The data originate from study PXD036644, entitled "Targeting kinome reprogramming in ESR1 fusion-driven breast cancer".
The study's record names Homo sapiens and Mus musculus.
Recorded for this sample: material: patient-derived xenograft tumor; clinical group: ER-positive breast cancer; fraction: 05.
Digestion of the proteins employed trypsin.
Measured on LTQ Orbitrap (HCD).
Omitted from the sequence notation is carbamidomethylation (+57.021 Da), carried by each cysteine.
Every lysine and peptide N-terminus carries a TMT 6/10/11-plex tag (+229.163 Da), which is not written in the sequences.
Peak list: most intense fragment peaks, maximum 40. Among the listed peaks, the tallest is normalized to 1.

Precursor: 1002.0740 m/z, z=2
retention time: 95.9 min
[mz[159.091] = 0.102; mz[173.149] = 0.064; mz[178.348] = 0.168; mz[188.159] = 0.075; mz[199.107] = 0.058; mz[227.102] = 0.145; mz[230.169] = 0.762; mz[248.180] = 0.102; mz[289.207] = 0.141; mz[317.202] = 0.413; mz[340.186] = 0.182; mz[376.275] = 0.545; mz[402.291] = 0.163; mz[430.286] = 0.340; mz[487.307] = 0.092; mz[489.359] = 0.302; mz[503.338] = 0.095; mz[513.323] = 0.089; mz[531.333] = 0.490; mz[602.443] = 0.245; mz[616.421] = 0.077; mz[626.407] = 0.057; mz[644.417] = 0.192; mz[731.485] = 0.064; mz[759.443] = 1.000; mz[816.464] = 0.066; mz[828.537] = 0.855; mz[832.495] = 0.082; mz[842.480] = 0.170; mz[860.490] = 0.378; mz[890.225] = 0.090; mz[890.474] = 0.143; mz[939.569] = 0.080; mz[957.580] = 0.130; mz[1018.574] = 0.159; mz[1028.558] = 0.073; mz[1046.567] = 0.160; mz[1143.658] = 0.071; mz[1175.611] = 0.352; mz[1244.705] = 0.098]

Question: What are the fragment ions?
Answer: imm W = 159.091, internal EP-CO = 199.107, internal EP = 227.102, whole tag = 230.169, a1+ = 289.207, b1+ = 317.202, internal PEL = 340.186, y1+ = 376.275, a2+ = 402.291, b2+ = 430.286, y2+ = 489.359, a3+ = 503.338, b3-H2O+ = 513.323, b3+ = 531.333, y3+ = 602.443, a4+ = 616.421, b4-H2O+ = 626.407, b4+ = 644.417, y4+ = 731.485, b5+ = 759.443, y5+ = 828.537, a6+ = 832.495, b6-H2O+ = 842.480, b6+ = 860.490, y6-H2O+ = 939.569, y6+ = 957.580, a7+ = 1018.574, b7-H2O+ = 1028.558, b7+ = 1046.567, y7+ = 1143.658, b8+ = 1175.611, y8+ = 1244.705

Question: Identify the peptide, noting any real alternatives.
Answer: SLTLDTWEPELLK
P(correct): 0.99

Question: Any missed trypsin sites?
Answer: No, none.

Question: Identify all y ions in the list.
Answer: y1, y2, y3, y4, y5, y6, y7 and y8.

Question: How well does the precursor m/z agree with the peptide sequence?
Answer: The calculated value is m/z 1002.0769, and the resulting error is -2.9 ppm.

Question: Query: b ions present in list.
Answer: b1, b2, b3, b4, b5, b6, b7 and b8.